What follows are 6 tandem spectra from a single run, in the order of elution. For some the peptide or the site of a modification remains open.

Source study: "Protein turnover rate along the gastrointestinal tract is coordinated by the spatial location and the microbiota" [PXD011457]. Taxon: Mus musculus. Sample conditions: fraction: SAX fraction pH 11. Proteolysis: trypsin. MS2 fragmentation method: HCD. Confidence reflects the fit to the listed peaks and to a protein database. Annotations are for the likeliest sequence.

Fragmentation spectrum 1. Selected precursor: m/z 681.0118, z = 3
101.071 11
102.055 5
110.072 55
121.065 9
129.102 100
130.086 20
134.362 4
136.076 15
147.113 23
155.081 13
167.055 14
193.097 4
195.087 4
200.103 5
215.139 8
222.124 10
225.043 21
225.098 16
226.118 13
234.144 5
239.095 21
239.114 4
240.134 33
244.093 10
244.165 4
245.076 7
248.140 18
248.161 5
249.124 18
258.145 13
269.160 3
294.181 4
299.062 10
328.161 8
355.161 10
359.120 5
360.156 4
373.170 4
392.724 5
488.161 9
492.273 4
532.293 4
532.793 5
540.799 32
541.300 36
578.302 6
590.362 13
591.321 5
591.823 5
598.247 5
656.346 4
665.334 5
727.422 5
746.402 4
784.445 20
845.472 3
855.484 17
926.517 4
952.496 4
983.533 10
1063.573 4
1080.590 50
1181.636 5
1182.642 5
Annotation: 147.113 y1 | 248.161 y2 | 590.362 y5 | 727.422 y6 | 784.445 y7 | 392.724 y7++ | 855.484 y8 | 926.517 y9 | 983.533 y10 | 492.273 y10++ | 1080.590 y11 | 540.799 y11++ | 1181.636 y12 | 591.321 y12++ | 258.145 b2 | 373.170 b3 | 129.102 y1-H2O | 130.086 y1-NH3 | 1063.573 y11-NH3 | 240.134 b2-H2O | 121.065 b2-NH3++ | 355.161 b3-H2O | 598.247 b5-H2O | 102.055 a1 | 155.081 int. PG | 195.087 int. GH | 200.103 int. GAA | 215.139 int. LT | 225.098 int. HS | 226.118 int. PGA | 244.093 int. DQ | 245.076 int. DE | 359.120 int. DQD | 488.161 int. DQDE | 101.071 imm(Q) | 110.072 imm(H) | 541.300 y11++ 13C | 591.823 y12++ 13C | 1182.642 y12 13C
Candidate peptides:
  EKDQDELTPGAAGHSRVTK via the M+2 peak	secure, 99%
Monoisotopic mass: 2038.0079 Da | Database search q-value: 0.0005

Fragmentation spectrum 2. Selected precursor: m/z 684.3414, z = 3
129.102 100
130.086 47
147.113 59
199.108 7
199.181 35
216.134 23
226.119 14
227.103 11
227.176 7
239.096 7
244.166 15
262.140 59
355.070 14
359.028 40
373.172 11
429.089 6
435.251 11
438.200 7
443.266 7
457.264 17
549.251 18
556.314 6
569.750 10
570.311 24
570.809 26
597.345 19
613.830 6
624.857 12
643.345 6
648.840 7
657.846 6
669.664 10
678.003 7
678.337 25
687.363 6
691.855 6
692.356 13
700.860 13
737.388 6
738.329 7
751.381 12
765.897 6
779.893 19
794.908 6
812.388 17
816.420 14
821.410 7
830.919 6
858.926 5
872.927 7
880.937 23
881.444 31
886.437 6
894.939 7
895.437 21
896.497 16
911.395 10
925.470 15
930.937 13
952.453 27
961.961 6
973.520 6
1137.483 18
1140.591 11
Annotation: 147.113 y1 | 262.140 y2 | 549.251 y5 | 911.395 y9 | 1137.483 y11 | 457.264 b8++ | 570.311 b10++ | 613.830 b11++ | 700.860 b13++ | 751.381 b14++ | 779.893 b15++ | 894.939 b17++ | 952.453 b18++ | 129.102 y1-H2O | 130.086 y1-NH3 | 373.172 y3-H2O | 597.345 b5-NH3 | 896.497 b8-NH3 | 691.855 b13-H2O++ | 821.410 b16-H2O++ | 678.003 precursor-H2O+++ | 678.337 precursor-NH3+++ | 199.108 int. TP | 227.103 int. PE | 570.809 b10++ 13C | 692.356 b13-H2O++ 13C | 895.437 b17++ 13C
Candidate peptides:
  RSRLTPTTPESSSTGTEDK via the M+1 peak	probable, 90%
Monoisotopic mass: 2048.9974 Da | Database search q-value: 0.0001

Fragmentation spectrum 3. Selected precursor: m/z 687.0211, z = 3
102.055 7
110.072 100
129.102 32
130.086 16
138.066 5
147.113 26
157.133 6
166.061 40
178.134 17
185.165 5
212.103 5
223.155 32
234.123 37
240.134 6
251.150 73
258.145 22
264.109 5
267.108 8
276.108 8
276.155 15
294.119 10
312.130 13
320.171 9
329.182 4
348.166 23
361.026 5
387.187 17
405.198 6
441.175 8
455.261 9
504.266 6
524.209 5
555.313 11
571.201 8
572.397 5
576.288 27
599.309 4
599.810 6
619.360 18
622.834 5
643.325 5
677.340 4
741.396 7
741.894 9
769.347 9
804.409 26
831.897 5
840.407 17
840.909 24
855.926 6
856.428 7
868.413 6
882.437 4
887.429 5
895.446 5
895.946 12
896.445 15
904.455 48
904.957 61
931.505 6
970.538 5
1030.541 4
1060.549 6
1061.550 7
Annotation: 147.113 y1 | 572.397 y4 | 619.360 y10++ | 741.396 y12++ | 855.926 y14++ | 904.455 y15++ | 251.150 b2 | 129.102 y1-H2O | 130.086 y1-NH3 | 970.538 y8-NH3 | 895.446 y15-H2O++ | 895.946 y15-NH3++ | 223.155 a2 | 571.201 int. PNDED | 102.055 imm(E) | 110.072 imm(H) | 741.894 y12++ 13C | 856.428 y14++ 13C | 896.445 y15-NH3++ 13C | 904.957 y15++ 13C
Candidate peptides:
  LHPNDEDIHTANERRLK via the M+1 peak	probable, 90%
Monoisotopic mass: 2057.0402 Da | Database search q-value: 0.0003

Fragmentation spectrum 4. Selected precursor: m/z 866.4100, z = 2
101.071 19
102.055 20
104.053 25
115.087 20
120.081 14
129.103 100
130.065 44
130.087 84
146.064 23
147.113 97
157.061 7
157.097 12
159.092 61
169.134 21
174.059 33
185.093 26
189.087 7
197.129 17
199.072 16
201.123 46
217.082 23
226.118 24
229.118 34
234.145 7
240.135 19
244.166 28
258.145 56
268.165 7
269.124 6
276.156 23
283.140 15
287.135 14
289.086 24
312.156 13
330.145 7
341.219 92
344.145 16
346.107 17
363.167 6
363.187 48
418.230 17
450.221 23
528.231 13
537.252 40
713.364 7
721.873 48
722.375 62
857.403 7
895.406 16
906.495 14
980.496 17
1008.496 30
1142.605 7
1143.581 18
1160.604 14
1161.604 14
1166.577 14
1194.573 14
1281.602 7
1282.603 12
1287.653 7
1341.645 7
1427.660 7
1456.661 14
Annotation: 147.113 y1 | 276.156 y2 | 363.187 y3 | 450.221 y4 | 537.252 y5 | 1160.604 y10 | 721.873 y13++ | 1282.603 b11 | 1456.661 b13 | 129.103 y1-H2O | 130.087 y1-NH3 | 258.145 y2-H2O | 1142.605 y10-H2O | 1143.581 y10-NH3 | 713.364 y13-NH3++ | 857.403 precursor-H2O++ | 283.140 int. GPQ | 101.071 imm(Q) | 102.055 imm(E) | 104.053 imm(M) | 159.092 imm(W) | 722.375 y13++ 13C | 1161.604 y10 13C
Candidate peptides:
  [Carbamyl]-MDGPQPRALWSSSEK	favoured, 80%

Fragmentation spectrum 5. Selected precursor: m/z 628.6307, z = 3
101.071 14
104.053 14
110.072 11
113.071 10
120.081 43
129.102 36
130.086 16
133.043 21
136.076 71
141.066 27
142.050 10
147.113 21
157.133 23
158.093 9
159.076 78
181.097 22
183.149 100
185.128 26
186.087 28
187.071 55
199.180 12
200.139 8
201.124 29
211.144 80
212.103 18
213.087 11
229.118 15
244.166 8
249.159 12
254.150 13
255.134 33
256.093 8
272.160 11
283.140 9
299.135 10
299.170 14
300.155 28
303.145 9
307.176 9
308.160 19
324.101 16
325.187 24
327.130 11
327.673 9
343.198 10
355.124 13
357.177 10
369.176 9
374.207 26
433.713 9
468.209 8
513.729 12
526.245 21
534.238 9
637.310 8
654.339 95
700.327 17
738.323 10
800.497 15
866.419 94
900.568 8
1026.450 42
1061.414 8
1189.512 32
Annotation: 147.113 y1 | 654.339 y5 | 327.673 y5++ | 866.419 y7 | 433.713 y7++ | 1026.450 y8 | 513.729 y8++ | 1189.512 y9 | 700.327 y11++ | 187.071 b2 | 300.155 b3 | 129.102 y1-H2O | 130.086 y1-NH3 | 637.310 y5-NH3 | 468.209 b5-NH3 | 159.076 a2 | 272.160 a3 | 157.133 int. AL-CO | 158.093 int. AN-CO | 183.149 int. PL-CO | 185.128 int. AL | 186.087 int. AN | 211.144 int. PL | 212.103 int. NP | 213.087 int. PD | 283.140 int. ANP | 299.170 int. LAN | 324.101 int. YC[Carbamidomethyl] | 325.187 int. NPL | 374.207 int. PLY | 534.238 int. PLYC[Carbamidomethyl] | 104.053 imm(M) | 133.043 imm(C(cam)) | 136.076 imm(Y)
Candidate peptides:
  N[Deamidated]ALANPLYC[Carbamidomethyl]PDYRMGK	probable, 85%
  NALAN[Deamidated]PLYC[Carbamidomethyl]PDYRMGK	outside chance, 15%
Localization is not certain.
Monoisotopic mass: 1882.8706 Da | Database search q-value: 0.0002

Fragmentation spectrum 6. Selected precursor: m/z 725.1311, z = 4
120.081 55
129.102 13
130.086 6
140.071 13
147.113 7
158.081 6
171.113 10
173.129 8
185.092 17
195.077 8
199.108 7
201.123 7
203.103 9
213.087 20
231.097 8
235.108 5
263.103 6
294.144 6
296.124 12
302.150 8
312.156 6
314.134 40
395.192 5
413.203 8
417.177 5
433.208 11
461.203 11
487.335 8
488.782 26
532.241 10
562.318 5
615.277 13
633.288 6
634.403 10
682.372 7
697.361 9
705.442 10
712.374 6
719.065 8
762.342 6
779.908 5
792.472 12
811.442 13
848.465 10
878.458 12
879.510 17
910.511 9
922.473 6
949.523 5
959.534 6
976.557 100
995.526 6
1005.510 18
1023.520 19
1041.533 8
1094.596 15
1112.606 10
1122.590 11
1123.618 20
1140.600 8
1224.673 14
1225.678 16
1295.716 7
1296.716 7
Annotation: 147.113 y1 | 487.335 y4 | 634.403 y5 | 705.442 y6 | 792.472 y7 | 879.510 y8 | 976.557 y9 | 488.782 y9++ | 1123.618 y10 | 562.318 y10++ | 1224.673 y11 | 1295.716 y12 | 878.458 y16++ | 231.097 b2 | 1041.533 b10 | 1140.600 b11 | 129.102 y1-H2O | 130.086 y1-NH3 | 201.123 y2-NH3 | 959.534 y9-NH3 | 213.087 b2-H2O | 312.156 b3-H2O | 413.203 b4-H2O | 697.361 b6-H2O | 922.473 b9-H2O | 1023.520 b10-H2O | 1122.590 b11-H2O | 203.103 a2 | 1112.606 a11 | 171.113 int. PT-CO | 185.092 int. PS | 199.108 int. PT | 235.108 int. DF-CO | 263.103 int. DF | 296.124 int. PTD-H2O | 314.134 int. PTD | 433.208 int. TFPS | 461.203 int. PTDF | 532.241 int. PTDFA | 633.288 int. PTDFAT | 120.081 imm(F) | 1225.678 y11 13C | 1296.716 y12 13C
Candidate peptides:
  ETVTQRPGATVPTDFATFPSSAFLRAK via the M+2 peak	secure, 99%
Monoisotopic mass: 2894.4927 Da | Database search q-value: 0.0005